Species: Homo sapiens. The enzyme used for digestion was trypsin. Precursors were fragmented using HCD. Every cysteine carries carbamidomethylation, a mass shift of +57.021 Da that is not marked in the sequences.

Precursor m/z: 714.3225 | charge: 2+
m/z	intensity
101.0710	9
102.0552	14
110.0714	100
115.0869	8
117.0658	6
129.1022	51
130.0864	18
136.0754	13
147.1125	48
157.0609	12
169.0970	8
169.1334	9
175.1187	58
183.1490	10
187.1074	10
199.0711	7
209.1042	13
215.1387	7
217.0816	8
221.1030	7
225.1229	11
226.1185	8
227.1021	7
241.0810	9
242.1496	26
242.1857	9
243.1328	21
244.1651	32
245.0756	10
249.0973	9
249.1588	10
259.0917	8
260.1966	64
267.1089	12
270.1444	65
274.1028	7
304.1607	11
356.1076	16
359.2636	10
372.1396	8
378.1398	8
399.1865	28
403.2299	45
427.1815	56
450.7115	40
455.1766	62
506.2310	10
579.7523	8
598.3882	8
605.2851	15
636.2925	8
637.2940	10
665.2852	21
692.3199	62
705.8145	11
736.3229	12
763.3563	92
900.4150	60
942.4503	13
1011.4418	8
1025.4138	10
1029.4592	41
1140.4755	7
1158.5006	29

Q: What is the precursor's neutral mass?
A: 1426.630 Da [(m/z − 1.00728) × 2].

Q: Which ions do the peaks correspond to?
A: 175.1187 [y1] | 304.1607 [y2] | 403.2299 [y3] | 605.2851 [y5] | 692.3199 [y6] | 763.3563 [y7] | 900.4150 [y8] | 450.7115 [y8(2+)] | 1029.4592 [y9] | 1158.5006 [y10] | 579.7523 [y10(2+)] | 636.2925 [y11(2+)] | 157.0609 [b1] | 270.1444 [b2] | 399.1865 [b3] | 665.2852 [b5] | 736.3229 [b6] | 1025.4138 [b9] | 1011.4418 [y9-H2O] | 506.2310 [y9-H2O(2+)] | 242.1496 [a2] | 637.2940 [a5] | 705.8145 [parent-NH3(2+)] | 209.1042 [int HA] | 215.1387 [int IE-CO] | 225.1229 [int IE-H2O] | 241.0810 [int EE-H2O] | 243.1328 [int IE] | 249.0973 [int EH-H2O] | 259.0917 [int EE] | 267.1089 [int EH] | 102.0552 [immonium E] | 110.0714 [immonium H]

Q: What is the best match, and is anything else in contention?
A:
1. [Acetyl]-NIEEHASSDVER (99%)

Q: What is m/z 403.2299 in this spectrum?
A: m/z 403.2299 corresponds to y3, i.e. the last 3 residues (VER), charge 1+.

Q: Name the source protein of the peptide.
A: Ras-related protein Rab-8B (RAB8B, Q92930), residues 105 to 116.

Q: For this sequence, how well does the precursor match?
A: m/z calculated: 714.3235. Resulting error: -1.4 ppm.